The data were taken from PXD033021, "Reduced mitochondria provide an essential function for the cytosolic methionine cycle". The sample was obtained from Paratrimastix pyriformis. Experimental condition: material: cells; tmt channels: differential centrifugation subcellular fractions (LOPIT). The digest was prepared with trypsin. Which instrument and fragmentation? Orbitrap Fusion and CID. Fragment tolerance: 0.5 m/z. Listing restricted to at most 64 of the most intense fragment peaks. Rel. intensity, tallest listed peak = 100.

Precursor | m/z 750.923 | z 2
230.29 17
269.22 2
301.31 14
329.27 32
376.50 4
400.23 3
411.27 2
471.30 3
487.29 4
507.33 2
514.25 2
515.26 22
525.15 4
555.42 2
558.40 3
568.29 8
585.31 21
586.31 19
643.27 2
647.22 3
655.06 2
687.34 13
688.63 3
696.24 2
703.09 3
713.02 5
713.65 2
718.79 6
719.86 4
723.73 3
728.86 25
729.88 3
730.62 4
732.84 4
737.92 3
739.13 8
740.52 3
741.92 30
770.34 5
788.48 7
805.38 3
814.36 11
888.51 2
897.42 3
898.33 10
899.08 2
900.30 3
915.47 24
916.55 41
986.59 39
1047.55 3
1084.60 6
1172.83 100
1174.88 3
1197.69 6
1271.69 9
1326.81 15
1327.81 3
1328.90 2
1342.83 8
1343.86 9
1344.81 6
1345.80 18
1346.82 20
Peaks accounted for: 301.31 (a1); 329.27 (b1); 400.23 (y3-NH3); 471.30 (y4-NH3); 487.29 (a2); 515.26 (b2); 558.40 (a3); 585.31 (y5); 687.34 (b4); 741.92 (precursor-H2O 2+); 770.34 (b5-H2O); 788.48 (b5); 814.36 (y7); 888.51 (a6); 897.42 (y8-H2O); 898.33 (b6-H2O or y8-NH3); 915.47 (y8); 916.55 (b6); 986.59 (y9); 1084.60 (b8); 1172.83 (y10); 1197.69 (b9); 1326.81 (b10); 1327.81 (b10 M+1)
Leading candidate: (+229.16)-VWATTQPAIER - 99%
Modified residues: a TMT 6/10/11-plex tag on the N-terminus; Molecular formula: C65[13C]4H110N17[15N]O19; Calculated monoisotopic mass: 1499.8299 Da; Share of listed intensity explained: 64%; Cleavages seen: 9 of 10; Species: Paratrimastix pyriformis; Order taken from the database: P7-A8